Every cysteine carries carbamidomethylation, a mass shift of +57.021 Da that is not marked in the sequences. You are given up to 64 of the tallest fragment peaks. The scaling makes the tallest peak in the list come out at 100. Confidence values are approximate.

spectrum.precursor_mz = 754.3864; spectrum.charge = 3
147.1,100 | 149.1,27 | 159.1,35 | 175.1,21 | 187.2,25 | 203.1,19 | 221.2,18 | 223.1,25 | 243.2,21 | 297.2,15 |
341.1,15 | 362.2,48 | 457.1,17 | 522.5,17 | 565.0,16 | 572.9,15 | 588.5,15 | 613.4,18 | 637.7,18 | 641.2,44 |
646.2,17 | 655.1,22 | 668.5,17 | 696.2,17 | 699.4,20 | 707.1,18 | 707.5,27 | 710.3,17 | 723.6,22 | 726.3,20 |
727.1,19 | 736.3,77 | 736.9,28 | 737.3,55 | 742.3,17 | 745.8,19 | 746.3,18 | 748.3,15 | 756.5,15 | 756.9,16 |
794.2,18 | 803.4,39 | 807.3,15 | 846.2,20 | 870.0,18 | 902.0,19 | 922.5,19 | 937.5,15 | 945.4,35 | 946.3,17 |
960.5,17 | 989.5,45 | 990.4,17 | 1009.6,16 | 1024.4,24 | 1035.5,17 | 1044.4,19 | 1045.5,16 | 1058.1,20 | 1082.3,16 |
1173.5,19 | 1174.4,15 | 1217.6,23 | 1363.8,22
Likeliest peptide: NQHFDGFVVEVWSQLLSQK - high, 99%
PTMs: none
Formula: C104H153N27O30
Theoretical neutral mass: 2260.1277 Da
Explained intensity: 33%
Cleavages seen: 10 of 18
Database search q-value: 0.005
Protein: Chitinase domain-containing protein 1 (Chid1, Q922Q9)
Residues: 183-201
Species: Mus musculus
Order not shown by the fragments: N1-Q2, H3-F7, S13-Q14, S17-Q18
Peak annotations:
147.1,100 y1 | 149.1,27 ? | 159.1,35 immonium W | 175.1,21 ? | 187.2,25 ? | 203.1,19 ? | 221.2,18 ? | 223.1,25 ? | 243.2,21 b2 | 297.2,15 ? |
341.1,15 ? | 362.2,48 y3 | 457.1,17 ? | 522.5,17 ? | 565.0,16 ? | 572.9,15 ? | 588.5,15 y5 | 613.4,18 ? | 637.7,18 ? | 641.2,44 ? |
646.2,17 ? | 655.1,22 ? | 668.5,17 ? | 696.2,17 ? | 699.4,20 ? | 707.1,18 ? | 707.5,27 ? | 710.3,17 ? | 723.6,22 ? | 726.3,20 ? |
727.1,19 ? | 736.3,77 ? | 736.9,28 ? | 737.3,55 ? | 742.3,17 ? | 745.8,19 ? | 746.3,18 ? | 748.3,15 p-H2O+++ | 756.5,15 ? | 756.9,16 ? |
794.2,18 ? | 803.4,39 y7 | 807.3,15 ? | 846.2,20 b7 | 870.0,18 ? | 902.0,19 ? | 922.5,19 ? | 937.5,15 ? | 945.4,35 b8 | 946.3,17 b8 13C |
960.5,17 ? | 989.5,45 y8 | 990.4,17 y8 13C | 1009.6,16 ? | 1024.4,24 ? | 1035.5,17 ? | 1044.4,19 b9 | 1045.5,16 ? | 1058.1,20 b18++ | 1082.3,16 ? |
1173.5,19 b10 | 1174.4,15 b10 13C | 1217.6,23 y10 | 1363.8,22 ?

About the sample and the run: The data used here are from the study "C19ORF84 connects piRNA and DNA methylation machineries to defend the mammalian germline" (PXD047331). Sample organism: Mus musculus. Proteolytic enzyme: trypsin. Instrument and fragmentation method: Orbitrap Fusion Lumos, HCD. Fragment m/z values are accurate only to about 0.5.